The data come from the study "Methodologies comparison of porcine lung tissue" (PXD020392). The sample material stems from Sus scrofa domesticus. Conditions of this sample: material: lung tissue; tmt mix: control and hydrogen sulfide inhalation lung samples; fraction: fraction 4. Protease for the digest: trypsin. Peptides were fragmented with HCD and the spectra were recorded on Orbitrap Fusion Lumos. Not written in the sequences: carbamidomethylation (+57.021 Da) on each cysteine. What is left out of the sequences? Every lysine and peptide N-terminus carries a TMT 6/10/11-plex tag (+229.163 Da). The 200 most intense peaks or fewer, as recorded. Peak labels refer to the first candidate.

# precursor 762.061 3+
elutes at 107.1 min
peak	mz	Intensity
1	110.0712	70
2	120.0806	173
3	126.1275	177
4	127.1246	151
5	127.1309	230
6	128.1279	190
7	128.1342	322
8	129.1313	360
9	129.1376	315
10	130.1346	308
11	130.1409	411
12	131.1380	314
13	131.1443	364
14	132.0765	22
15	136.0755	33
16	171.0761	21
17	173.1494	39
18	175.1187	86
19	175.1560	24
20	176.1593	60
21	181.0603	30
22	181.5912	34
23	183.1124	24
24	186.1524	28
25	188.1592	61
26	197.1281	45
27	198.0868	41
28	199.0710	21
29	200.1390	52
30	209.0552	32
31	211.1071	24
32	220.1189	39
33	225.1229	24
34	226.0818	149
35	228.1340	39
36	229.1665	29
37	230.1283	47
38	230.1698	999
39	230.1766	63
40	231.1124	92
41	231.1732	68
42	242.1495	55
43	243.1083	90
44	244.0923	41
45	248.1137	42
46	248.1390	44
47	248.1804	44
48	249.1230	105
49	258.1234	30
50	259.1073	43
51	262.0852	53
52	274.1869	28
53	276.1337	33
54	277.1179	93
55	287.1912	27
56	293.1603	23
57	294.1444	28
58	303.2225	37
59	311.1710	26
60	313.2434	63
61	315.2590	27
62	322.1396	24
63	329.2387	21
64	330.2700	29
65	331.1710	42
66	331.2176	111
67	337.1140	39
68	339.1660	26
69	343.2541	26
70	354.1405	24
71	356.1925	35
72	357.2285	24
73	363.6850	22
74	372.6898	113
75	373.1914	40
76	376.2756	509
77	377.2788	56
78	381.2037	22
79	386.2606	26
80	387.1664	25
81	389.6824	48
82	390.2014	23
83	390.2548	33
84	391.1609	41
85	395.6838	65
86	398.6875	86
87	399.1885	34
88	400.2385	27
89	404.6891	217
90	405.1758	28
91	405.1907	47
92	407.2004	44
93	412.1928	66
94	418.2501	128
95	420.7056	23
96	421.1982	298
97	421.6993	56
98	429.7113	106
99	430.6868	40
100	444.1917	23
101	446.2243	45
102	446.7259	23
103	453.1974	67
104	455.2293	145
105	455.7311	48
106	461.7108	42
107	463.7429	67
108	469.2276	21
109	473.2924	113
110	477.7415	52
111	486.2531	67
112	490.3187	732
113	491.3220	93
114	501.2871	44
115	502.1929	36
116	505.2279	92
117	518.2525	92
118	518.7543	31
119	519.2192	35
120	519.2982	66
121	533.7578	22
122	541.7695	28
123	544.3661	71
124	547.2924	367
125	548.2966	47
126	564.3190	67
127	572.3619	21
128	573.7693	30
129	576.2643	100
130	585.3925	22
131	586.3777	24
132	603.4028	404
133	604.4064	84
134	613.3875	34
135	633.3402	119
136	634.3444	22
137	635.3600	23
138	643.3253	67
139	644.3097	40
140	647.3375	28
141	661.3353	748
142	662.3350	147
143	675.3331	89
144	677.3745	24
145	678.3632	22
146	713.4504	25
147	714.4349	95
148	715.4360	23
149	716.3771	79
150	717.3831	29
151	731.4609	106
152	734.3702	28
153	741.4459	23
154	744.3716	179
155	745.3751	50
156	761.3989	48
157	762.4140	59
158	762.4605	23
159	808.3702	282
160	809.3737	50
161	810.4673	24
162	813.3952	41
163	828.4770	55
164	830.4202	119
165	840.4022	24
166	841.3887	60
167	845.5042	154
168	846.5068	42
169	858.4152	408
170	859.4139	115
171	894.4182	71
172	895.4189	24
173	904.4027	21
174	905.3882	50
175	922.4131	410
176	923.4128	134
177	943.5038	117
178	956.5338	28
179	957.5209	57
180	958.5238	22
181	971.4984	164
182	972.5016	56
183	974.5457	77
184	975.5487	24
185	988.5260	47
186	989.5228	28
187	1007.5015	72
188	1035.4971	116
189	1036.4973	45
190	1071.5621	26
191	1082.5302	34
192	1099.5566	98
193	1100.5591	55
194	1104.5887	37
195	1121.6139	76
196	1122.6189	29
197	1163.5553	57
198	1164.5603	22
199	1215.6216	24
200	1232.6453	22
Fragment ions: 120.08 = imm(F), 126.13 = tag reporter, 127.12 = tag reporter, 127.13 = tag reporter, 128.13 = tag reporter, 128.13 = tag reporter, 129.13 = tag reporter, 129.14 = tag reporter, 130.13 = tag reporter, 130.14 = tag reporter, 131.14 = tag reporter, 131.14 = tag reporter, 200.14 = internal NL-CO, 226.08 = internal EN-H2O, 228.13 = internal NL, 230.17 = cleaved tag, 231.17 = cleaved tag isotope, 242.15 = internal LQ, 243.11 = internal NQ, 244.09 = internal EN, 248.14 = internal QF-CO, 249.12 = internal FE-CO, 259.11 = internal FE-H2O, 262.09 = internal NM(+15.99), 276.13 = internal QF, 277.12 = internal FE, 303.22 = a1, 331.22 = b1, 356.19 = internal NLQ, 376.28 = y1, 377.28 = y1 isotope, 387.17 = internal QFE-H2O, 390.25 = a2, 391.16 = internal FEN, 400.24 = b2-H2O, 405.18 = internal QFE, 418.25 = b2, 473.29 = y2-NH3, 490.32 = y2, 491.32 = y2 isotope, 519.22 = internal QFEN, 519.30 = a3, 547.29 = b3, 548.30 = b3 isotope, 585.39 = y3-H2O, 586.38 = y3-NH3, 603.40 = y3, 604.41 = y3 isotope, 633.34 = a4, 634.34 = a4 isotope, 643.33 = b4-H2O, 644.31 = b4-NH3, 661.34 = b4, 662.34 = b4 isotope, 713.45 = y4-H2O, 714.43 = y4-NH3, 715.44 = y4-NH3 isotope, 731.46 = y4, 744.37 = b5-CH4SO, 745.38 = b5-CH4SO isotope, 808.37 = b5, 809.37 = b5 isotope, 828.48 = y5-NH3, 845.50 = y5, 846.51 = y5 isotope, 858.42 = b6-CH4SO, 859.41 = b6-CH4SO isotope, 894.42 = a6, 895.42 = a6 isotope, 904.40 = b6-H2O, 905.39 = b6-NH3, 922.41 = b6, 923.41 = b6 isotope, 956.53 = y6-H2O, 957.52 = y6-NH3, 958.52 = y6-NH3 isotope, 971.50 = b7-CH4SO, 972.50 = b7-CH4SO isotope, 974.55 = y6, 975.55 = y6 isotope, 1007.50 = a7, 1035.50 = b7, 1036.50 = b7 isotope, 1099.56 = b8-CH4SO, 1100.56 = b8-CH4SO isotope, 1104.59 = y7-NH3, 1121.61 = y7, 1122.62 = y7 isotope, 1163.56 = b8, 1164.56 = b8 isotope, 1232.65 = y8-NH3
Candidate sequences:
- TSENM(+15.99)NLQFENQLNK (0.99)
PTMs: oxidation on M5
Share of listed intensity explained: 71%
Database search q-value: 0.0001
Protein: Cell division cycle and apoptosis regulator protein 1 (CCAR1, A0A0B8RTV6)
Residues the ladder does not order: none